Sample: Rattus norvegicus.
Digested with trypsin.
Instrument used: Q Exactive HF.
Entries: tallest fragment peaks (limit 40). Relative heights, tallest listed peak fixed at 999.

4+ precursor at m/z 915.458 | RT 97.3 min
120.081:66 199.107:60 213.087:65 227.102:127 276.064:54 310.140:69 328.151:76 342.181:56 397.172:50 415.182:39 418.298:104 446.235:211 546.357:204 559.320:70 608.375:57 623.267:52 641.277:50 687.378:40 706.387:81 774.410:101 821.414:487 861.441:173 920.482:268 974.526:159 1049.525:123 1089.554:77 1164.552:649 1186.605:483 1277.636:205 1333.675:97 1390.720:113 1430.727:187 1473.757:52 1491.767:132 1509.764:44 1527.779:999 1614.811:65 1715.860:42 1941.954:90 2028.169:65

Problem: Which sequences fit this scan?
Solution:
#1 [+304.2071]-LQC[+57.0215]DVEDIITPEPETSPPFPDLSSQLPSSR [secure, 99%]

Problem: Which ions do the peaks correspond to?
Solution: 120.081 (imm. F) | 199.107 (int. TP) | 213.087 (int. PD) | 227.102 (int. PE) | 276.064 (int. C[+57.0215]D) | 310.140 (int. TPE-H2O) | 328.151 (int. TPE) | 342.181 (int. PPF) | 415.182 (int. PETS) | 418.298 (b1) | 446.235 (y4) | 546.357 (b2) | 559.320 (y5) | 641.277 (int. PEPETS) | 687.378 (y6) | 706.387 (b3) | 774.410 (y7) | 821.414 (b4) | 861.441 (y8) | 920.482 (b5) | 974.526 (y9) | 1049.525 (b6) | 1089.554 (y10) | 1164.552 (b7) | 1186.605 (y11) | 1277.636 (b8) | 1333.675 (y12) | 1390.720 (b9) | 1430.727 (y13) | 1473.757 (b10-H2O) | 1491.767 (b10) | 1509.764 (y14-H2O) | 1527.779 (y14) | 1614.811 (y15) | 1715.860 (y16) | 1941.954 (y18)